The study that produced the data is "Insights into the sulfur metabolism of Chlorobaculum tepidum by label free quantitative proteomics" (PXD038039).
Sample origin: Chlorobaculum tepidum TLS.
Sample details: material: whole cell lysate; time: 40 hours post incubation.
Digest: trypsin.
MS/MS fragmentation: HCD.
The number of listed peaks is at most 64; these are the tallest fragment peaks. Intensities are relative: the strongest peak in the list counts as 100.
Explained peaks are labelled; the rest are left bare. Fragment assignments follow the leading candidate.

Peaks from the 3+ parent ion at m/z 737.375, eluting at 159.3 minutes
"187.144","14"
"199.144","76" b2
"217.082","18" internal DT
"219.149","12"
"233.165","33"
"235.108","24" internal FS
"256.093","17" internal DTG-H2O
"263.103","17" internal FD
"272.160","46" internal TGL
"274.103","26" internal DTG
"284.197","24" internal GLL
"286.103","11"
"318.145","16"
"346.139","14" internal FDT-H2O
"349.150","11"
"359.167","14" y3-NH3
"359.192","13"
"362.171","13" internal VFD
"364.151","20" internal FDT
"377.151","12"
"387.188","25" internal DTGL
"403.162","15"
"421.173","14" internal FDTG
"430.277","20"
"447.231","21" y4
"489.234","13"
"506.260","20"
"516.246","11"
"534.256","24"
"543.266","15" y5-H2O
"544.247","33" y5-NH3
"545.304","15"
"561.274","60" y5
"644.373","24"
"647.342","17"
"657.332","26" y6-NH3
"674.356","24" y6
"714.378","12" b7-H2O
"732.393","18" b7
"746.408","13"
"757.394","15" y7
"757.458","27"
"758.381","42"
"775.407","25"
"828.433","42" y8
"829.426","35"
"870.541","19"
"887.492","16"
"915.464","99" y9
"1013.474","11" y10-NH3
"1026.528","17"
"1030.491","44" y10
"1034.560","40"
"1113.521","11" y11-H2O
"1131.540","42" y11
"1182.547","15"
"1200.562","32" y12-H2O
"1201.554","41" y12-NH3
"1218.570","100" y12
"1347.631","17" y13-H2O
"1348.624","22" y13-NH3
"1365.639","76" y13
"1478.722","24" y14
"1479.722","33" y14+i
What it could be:
#1 VVFDTGLLFSTDSAT[Dehydrated]LNANSR | fairly confident, 85%
#2 something else | doubtful, 15%
Calculated monoisotopic mass: 2209.1015 Da; Cleavages seen: 12 of 20; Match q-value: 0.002; Protein's organism: Chlorobaculum tepidum; Measured neutral mass: 2209.103 Da